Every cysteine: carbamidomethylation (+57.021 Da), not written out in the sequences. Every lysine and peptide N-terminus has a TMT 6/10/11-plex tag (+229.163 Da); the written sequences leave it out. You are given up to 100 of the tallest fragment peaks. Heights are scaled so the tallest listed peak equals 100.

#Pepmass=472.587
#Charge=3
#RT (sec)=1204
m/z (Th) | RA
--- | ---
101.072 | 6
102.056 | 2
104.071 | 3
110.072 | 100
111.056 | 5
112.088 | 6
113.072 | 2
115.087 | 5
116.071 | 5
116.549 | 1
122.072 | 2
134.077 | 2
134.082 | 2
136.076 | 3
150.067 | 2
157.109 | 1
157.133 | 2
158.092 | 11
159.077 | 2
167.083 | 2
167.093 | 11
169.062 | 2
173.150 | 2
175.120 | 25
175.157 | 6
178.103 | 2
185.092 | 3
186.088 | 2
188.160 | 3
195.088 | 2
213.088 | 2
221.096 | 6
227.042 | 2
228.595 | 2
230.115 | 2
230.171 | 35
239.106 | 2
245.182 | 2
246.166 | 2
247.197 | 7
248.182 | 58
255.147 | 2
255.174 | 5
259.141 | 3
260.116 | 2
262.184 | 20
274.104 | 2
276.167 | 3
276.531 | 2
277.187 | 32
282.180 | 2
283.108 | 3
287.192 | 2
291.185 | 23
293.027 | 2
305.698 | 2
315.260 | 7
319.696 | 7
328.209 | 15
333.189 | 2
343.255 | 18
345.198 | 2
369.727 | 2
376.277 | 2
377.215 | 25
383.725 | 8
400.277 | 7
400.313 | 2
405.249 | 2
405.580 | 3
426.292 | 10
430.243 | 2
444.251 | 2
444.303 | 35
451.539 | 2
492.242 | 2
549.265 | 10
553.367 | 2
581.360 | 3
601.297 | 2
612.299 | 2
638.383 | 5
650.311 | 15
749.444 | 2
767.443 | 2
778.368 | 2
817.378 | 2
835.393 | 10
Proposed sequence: ITHGQTGDTTR
Confidence in the match: firm
Theoretical neutral mass: 1414.7367 Da; Matched intensity: 60%; Bonds covered: 10 of 10; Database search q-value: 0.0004; Residues the ladder does not order: none
Matched peaks: y(1)+ at 175.120, y(2)+ at 276.167, y(3)+ at 377.215, y(4)+ at 492.242, y(5)+ at 549.265, y(6)+ at 650.311, y(7)+ at 778.368, y(8)+ at 835.393, b(1)+ at 343.255, b(2)+ at 444.303, b(3)+ at 581.360, b(3)++ at 291.185, b(4)+ at 638.383, b(4)++ at 319.696, b(5)++ at 383.725, y(1)-H2O+ at 157.109, y(1)-NH3+ at 158.092, y(2)-NH3+ at 259.141, y(8)-H2O+ at 817.378, b(2)-H2O+ at 426.292, b(3)-H2O++ at 282.180, a(1)+ at 315.260, a(3)+ at 553.367, TG internal at 159.077, HG-CO internal at 167.093, GQ internal at 186.088, HG internal at 195.088, QT internal at 230.115, TGD internal at 274.104, Q immonium at 101.072, H immonium at 110.072, R-NH3 immonium at 112.088, cleaved tag at 230.171

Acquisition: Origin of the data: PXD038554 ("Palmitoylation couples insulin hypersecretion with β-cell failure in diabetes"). Sample source (organism): Mus musculus. The study asks how the depalmitoylation enzyme APT1 (Lypla1) shapes insulin secretion and β-cell failure in diabetes. Palmitoylated proteins were enriched by acyl-resin assisted capture from pancreatic islets of APT1 global knockout mice and profiled by TMT-labelled proteomics to find APT1 substrates, leading to Scamp1. Protease used: trypsin. Source instrument: Q Exactive HF.